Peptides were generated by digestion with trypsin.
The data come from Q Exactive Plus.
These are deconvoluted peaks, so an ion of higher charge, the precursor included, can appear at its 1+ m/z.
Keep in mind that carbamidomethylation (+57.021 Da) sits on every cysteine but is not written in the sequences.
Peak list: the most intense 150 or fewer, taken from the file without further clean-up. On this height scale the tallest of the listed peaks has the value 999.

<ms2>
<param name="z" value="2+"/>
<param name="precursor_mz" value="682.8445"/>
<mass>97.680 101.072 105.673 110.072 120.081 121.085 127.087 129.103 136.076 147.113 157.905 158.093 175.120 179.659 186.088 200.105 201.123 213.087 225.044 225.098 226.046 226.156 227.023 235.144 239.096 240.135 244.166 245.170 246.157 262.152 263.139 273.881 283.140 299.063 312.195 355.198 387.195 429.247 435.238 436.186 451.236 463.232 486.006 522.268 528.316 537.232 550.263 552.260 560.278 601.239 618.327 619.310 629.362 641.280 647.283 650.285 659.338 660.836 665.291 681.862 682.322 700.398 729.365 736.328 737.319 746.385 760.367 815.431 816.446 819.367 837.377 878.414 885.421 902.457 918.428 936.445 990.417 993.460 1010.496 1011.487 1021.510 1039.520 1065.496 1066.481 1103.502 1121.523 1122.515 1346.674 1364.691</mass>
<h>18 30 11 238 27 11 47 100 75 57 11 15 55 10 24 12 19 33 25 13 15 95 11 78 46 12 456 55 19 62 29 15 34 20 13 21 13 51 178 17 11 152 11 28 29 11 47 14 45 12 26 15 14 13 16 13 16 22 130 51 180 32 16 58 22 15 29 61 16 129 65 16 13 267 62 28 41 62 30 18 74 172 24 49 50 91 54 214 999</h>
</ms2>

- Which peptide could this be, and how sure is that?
    (-17.03)-QTLHSDATVGQPK, almost certain

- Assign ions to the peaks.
  immonium Q = 101.072 | immonium H = 110.072 | y1-H2O = 129.103 | y1 = 147.113 | int(GQ-CO) = 158.093 | int(GQ) = 186.088 | int(TV) = 201.123 | b2 = 213.087 | int(HS) = 225.098 | y2-H2O = 226.156 | y2 = 244.166 | y2 isotope = 245.170 | int(GQP) = 283.140 | y3-NH3 = 355.198 | y4 = 429.247 | a4 = 435.238 | b4 = 463.232 | a5 = 522.268 | y5 = 528.316 | b5 = 550.263 | b11-H2O++ = 552.260 | y12-H2O++ = 618.327 | y6 = 629.362 | b6-H2O = 647.283 | b6 = 665.291 | y7 = 700.398 | b7 = 736.328 | y8 = 815.431 | b8-H2O = 819.367 | b8 = 837.377 | y9 = 902.457 | b9-H2O = 918.428 | b9 = 936.445 | b10 = 993.460 | y10-H2O = 1021.510 | y10 = 1039.520 | b11 = 1121.523 | parent = 1364.691

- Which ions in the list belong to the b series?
  b2, b4, b5, b6, b7, b8, b9, b10 and b11.

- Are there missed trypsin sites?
  No missed sites.

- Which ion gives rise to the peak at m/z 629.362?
  The signal at m/z 629.362 corresponds to y6, namely the last 6 residues (TVGQPK), charge 1+.

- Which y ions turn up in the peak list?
  y1, y2, y4, y5, y6, y7, y8, y9 and y10.